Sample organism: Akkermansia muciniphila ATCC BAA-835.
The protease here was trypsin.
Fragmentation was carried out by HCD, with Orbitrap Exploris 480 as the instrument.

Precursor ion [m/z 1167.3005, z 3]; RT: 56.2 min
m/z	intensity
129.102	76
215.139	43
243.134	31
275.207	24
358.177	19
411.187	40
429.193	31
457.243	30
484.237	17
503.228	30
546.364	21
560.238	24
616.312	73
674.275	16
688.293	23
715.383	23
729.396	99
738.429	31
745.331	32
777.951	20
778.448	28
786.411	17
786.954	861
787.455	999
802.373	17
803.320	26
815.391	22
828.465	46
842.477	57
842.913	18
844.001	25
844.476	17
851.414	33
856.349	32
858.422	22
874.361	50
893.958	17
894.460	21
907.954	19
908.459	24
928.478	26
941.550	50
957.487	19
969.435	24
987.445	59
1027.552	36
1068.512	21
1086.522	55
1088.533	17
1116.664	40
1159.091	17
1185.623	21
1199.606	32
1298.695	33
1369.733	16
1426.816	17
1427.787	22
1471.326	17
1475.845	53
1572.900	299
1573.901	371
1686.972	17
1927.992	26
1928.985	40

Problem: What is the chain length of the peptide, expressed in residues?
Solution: Its length is 33 residues.

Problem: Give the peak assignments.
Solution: 275.21 [y2 +KK]; 546.36 [y5 +SAL]; 1116.66 [y10]; 1475.85 [y13 +PYV]; 738.43 [y13++]; 1572.90 [y14 +P]; 786.95 [y14++]; 243.13 [b2 +EL]; 560.24 [b5 +ADM]; 688.29 [b7 +GA]; 803.32 [b8 +D]; 874.36 [b9 +A]; 987.45 [b10 +I]; 1086.52 [b11 +V]; 1199.61 [b12 +I]; 851.41 [b17++]; 907.95 [b18++ +L]; 1927.99 [b19 +I]; 129.10 [y1-H2O]; 777.95 [y14-H2O++]; 778.45 [y14-NH3++]; 411.19 [b4-H2O]; 856.35 [b9-H2O]; 969.44 [b10-H2O]; 1068.51 [b11-H2O]; 215.14 [a2]; 358.18 [PPY internal]; 457.24 [PPYV internal]; 787.46 [y14++ 13C]; 908.46 [b18++ 13C]; 1573.90 [y14 13C]; 1928.99 [b19 13C]

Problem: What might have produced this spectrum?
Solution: {"ELADMGADAIVIKDMAGLIPPYVTQELVSALKK": "90%", "ELADMGADAIVIKDMAGLIPPYVTNELVTALKK": "5%"}
Another sequence also explains some of the peaks.

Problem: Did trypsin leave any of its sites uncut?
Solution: Total missed: 2 (after K13 and K32).

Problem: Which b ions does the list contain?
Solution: b2, b5, b7, b8, b9, b10, b11, b12, b17, b18 and b19.